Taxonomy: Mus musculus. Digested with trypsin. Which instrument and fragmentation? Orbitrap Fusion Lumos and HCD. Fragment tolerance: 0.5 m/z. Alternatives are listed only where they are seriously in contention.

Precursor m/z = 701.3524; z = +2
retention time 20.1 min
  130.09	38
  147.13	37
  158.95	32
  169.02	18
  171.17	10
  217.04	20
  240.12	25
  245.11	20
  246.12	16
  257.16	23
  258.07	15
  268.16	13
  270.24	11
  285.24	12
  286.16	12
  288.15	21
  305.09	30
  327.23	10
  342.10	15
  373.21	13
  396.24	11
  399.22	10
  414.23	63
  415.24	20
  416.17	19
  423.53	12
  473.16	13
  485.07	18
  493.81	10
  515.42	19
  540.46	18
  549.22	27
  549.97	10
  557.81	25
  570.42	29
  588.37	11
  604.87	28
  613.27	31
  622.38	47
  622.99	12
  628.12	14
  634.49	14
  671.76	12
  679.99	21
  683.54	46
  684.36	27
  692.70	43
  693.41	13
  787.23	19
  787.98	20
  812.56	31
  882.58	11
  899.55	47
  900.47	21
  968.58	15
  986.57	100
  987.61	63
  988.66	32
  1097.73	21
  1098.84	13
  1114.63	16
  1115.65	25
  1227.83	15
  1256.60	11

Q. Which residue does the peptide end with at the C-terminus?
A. The residue is lysine (K).

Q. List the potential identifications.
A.
- [Carbamyl]-DEQSSELRPAVK [0.90]

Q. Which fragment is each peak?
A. [(147.13, "y1"), (414.23, "y4"), (570.42, "y5"), (683.54, "y6"), (812.56, "y7"), (899.55, "y8"), (986.57, "y9"), (493.81, "y9²⁺"), (1114.63, "y10"), (557.81, "y10²⁺"), (622.38, "y11²⁺"), (158.95, "b1"), (288.15, "b2"), (416.17, "b3"), (130.09, "y1-NH3"), (396.24, "y4-H2O"), (882.58, "y8-NH3"), (968.58, "y9-H2O"), (399.22, "b3-NH3"), (692.70, "p-H2O²⁺"), (415.24, "y4 isotope"), (900.47, "y8 isotope"), (987.61, "y9 isotope")]

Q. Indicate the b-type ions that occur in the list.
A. b1, b2 and b3.

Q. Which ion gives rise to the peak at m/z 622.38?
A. The peak at m/z 622.38 is y11²⁺: the last 11 residues (EQSSELRPAVK), charge 2+.

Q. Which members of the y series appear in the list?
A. y1, y4, y5, y6, y7, y8, y9, y10 and y11.